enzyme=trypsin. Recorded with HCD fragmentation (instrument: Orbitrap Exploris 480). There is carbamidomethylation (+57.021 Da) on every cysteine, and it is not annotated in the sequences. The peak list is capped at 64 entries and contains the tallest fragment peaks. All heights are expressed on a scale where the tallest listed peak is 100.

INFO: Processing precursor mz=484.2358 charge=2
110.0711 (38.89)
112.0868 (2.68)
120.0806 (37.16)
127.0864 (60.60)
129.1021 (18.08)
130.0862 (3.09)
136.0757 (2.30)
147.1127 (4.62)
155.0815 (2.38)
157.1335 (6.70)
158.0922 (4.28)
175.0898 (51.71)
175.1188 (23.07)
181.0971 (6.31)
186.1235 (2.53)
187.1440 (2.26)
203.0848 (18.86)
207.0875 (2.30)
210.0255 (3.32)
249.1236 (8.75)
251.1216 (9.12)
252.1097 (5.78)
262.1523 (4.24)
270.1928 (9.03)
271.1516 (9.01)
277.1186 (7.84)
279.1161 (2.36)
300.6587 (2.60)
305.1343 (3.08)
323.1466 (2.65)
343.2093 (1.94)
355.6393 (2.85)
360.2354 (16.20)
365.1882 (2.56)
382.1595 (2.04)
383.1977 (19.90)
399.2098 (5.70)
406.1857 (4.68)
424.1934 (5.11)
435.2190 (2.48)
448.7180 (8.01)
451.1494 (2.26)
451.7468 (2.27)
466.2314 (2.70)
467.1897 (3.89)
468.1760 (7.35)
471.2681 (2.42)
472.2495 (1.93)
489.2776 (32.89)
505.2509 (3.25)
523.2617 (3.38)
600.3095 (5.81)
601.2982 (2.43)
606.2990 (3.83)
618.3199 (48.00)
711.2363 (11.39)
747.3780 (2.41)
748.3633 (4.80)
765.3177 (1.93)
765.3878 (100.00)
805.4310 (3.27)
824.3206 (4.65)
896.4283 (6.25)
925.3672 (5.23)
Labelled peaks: y1 +R (175.12), y3 +GK (360.24), y4 +E (489.28), y5 +E (618.32), y6 +F (765.39), y6(2+) (383.20), y7 +M (896.43), y7(2+) (448.72), b2 +AM (203.08), y1-NH3 (158.09), y3-NH3 (343.21), y4-H2O (471.27), y4-NH3 (472.25), y5-H2O (600.31), y5-NH3 (601.30), y5-H2O(2+) (300.66), y6-H2O (747.38), y6-NH3 (748.36), a2 (175.09), int(GK) (186.12), int(FE-CO) (249.12), int(MF-CO) (251.12), int(FE) (277.12), int(MF) (279.12), imm(R-NH3) (112.09), imm(F) (120.08)
Candidates, best first: {"AMFEEGKR": "firm"}
Modified residues: none; Molecular formula: C41H66N12O13S; Mass error: -2.3 ppm; Intensity explained: 61%; Bond coverage: 6 of 7; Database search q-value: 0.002; Precursor neutral mass: 966.457 Da